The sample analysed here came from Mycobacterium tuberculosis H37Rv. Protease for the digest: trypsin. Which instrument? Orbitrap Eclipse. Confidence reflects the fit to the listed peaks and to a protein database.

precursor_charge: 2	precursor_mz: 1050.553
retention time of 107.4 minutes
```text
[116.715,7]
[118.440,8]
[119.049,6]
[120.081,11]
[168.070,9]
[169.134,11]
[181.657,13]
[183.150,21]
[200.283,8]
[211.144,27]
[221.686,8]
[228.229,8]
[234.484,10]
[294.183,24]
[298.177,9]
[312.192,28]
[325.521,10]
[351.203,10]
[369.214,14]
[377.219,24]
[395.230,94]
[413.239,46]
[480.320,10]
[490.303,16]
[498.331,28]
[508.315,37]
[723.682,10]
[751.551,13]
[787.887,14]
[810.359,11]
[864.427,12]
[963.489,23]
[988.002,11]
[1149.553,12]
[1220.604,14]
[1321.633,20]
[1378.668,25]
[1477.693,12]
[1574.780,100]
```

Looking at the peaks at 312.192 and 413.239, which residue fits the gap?
The interval measures 101.047 and matches threonine (T), residue mass 101.048.

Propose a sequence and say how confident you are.
PLTTIPVGTAADVEAAFAEAR (confidence 99%)

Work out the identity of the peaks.
864.427  y(8)
963.489  y(9) +V
1149.553  y(11) +AD
1321.633  y(13) +TA
1378.668  y(14) +G
1574.780  y(16) +PV
787.887  y(16)^2+
211.144  b(2) +PL
312.192  b(3) +T
413.239  b(4) +T
294.183  b(3)-18
395.230  b(4)-18
508.315  b(5)-18
183.150  a(2)
120.081  imm(F)